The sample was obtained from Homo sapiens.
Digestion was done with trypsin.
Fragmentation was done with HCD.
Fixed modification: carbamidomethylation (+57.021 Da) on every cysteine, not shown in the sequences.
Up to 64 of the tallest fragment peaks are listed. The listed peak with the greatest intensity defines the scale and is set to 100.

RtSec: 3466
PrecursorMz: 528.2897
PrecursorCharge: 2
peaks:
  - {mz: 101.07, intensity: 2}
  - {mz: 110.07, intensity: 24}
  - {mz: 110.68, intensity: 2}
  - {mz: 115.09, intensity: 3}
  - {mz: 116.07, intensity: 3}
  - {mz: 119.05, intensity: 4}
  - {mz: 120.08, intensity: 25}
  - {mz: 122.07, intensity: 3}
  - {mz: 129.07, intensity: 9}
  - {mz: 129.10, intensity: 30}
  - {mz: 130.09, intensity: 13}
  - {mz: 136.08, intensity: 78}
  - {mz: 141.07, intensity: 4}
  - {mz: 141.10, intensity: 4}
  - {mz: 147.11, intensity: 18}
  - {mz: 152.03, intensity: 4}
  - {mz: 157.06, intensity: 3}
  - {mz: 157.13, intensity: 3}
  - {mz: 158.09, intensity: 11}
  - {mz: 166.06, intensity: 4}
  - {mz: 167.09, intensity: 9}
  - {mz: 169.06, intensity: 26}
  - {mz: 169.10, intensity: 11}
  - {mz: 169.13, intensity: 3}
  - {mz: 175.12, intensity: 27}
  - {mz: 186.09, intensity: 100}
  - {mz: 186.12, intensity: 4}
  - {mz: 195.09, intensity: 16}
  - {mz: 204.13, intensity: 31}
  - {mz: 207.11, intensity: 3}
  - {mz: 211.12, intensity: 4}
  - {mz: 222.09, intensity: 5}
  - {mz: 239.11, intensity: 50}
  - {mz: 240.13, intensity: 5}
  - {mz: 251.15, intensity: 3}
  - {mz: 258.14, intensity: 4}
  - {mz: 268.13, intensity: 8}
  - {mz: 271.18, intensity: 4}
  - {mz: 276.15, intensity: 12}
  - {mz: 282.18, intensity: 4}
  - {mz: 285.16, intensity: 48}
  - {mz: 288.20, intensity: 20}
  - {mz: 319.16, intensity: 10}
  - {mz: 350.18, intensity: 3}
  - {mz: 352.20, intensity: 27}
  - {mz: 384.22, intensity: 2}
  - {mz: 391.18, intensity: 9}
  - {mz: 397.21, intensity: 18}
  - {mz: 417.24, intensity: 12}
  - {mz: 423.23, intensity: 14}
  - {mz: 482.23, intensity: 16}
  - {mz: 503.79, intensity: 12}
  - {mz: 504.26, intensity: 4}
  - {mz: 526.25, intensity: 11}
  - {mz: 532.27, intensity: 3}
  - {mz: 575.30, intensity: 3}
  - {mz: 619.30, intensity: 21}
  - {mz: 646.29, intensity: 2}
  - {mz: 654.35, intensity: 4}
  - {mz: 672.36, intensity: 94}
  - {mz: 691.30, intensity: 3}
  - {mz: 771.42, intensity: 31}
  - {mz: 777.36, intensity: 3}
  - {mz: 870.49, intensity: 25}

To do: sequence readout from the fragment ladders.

The precursor at m/z 528.2897 with charge 2+ has a neutral mass of 1054.565 Da.

y series read C-terminus first; origin at water plus a proton (19.018):
y1 147.11: +128.09 = K
y2 276.15: +129.04 = E
y3 391.18: +115.03 = a mass that would fit D
y4 504.26: +113.08 = L/I
y5 575.30: +71.04 = A
y6 672.36: +97.06 = P
y7 771.42: +99.06 = V
y8 870.49: +99.07 = V
Spacing between the final y ion and MH+: 185.08 = a gap consistent with A + N, or G + Q

With a proton (1.007) as the starting point, the b ladder from the N-terminus reads:
b2 186.09: +185.08 = a gap consistent with A + N, or G + Q
b3 285.16: +99.07 = V
b4 384.22: +99.06 = V

The steps fix [185.08 Da]VVPAL[115.03 Da]EK, where a mass stands for residues that they leave open. Any L could be I.

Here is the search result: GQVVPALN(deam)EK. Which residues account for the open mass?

GQ accounts for the 185.08 gap (calc. 185.080).
N(deam) accounts for the 115.03 gap (calc. 115.027).
Peptide mass: 1054.566 Da (calculated).

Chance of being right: 0.99
Explained peaks: 101.07 [immonium Q] | 129.10 [y_1-H2O] | 130.09 [y_1-NH3] | 141.10 [PA-CO internal] | 147.11 [y_1] | 158.09 [a_2] | 169.06 [b_2-NH3] | 169.10 [PA internal] | 186.09 [b_2] | 258.14 [y_2-H2O] | 268.13 [b_3-NH3] | 276.15 [y_2] | 282.18 [PAL internal] | 285.16 [b_3] | 384.22 [b_4] | 391.18 [y_3] | 397.21 [PALN(deam) internal] | 504.26 [y_4] | 526.25 [PALN(deam)E internal] | 575.30 [y_5] | 654.35 [y_6-H2O] | 672.36 [y_6] | 771.42 [y_7] | 870.49 [y_8]